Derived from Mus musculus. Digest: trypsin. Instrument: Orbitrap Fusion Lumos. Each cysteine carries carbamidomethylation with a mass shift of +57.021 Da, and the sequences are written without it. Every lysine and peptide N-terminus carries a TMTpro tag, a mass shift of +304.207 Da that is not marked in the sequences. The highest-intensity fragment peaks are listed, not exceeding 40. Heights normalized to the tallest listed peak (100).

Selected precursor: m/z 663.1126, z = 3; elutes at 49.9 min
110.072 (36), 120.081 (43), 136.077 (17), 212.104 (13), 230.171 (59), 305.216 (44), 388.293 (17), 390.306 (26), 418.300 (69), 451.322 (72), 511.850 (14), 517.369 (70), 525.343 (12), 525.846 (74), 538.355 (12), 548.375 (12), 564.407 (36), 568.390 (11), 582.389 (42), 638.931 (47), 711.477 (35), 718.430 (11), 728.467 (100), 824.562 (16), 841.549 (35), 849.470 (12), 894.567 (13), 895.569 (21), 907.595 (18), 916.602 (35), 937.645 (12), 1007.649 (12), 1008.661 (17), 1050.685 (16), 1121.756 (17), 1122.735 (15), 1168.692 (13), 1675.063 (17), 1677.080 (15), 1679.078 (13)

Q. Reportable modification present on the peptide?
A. None.

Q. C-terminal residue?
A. It is lysine (K).

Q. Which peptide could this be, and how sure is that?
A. LKAEILFLK
Est. probability: 99%
Next best: n/a

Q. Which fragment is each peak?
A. 451.322 -> y(1); 564.407 -> y(2); 711.477 -> y(3); 824.562 -> y(4); 937.645 -> y(5); 418.300 -> b(1); 1050.685 -> b(4); 525.846 -> b(4)++; 582.389 -> b(5)++; 638.931 -> b(6)++; 390.306 -> a(1); 120.081 -> F immonium; 305.216 -> cleaved tag

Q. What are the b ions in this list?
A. b1, b4, b5 and b6.